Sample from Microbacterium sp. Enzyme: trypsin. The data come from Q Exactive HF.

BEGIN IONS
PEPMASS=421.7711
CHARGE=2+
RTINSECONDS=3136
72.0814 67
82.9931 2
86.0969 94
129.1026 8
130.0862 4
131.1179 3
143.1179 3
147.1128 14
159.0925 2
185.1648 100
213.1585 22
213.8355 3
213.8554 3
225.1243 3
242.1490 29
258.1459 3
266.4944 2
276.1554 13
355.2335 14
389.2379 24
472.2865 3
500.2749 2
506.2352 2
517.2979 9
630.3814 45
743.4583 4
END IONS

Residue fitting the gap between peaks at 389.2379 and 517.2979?
That is a gap of 128.0600, so it matches glutamine (Q) (residue mass 128.0586).

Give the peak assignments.
y1 147.11
y2 276.16
y3 389.24
y4 517.30
y5 630.38
y6 743.46
b2 213.16
y1-H2O 129.10
y1-NH3 130.09
y2-H2O 258.15
y4-NH3 500.27
a2 185.16
internal-LQ 242.15
internal-ILQ 355.23
immonium V 72.08
immonium L/I 86.10

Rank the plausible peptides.
VILQLEK
Est. probability: 99%

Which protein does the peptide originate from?
4-aminobutyrate aminotransferase (gabT, A0A4Y4B4Y3, Microbacterium maritypicum), residues 217 to 223.

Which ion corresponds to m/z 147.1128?
The signal at m/z 147.1128 corresponds to y1, namely the last residue (K), charge 1+.

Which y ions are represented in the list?
y1, y2, y3, y4, y5 and y6.

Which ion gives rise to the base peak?
m/z 185.1648: a2, the first 2 residues (VI), charge 1+, minus CO.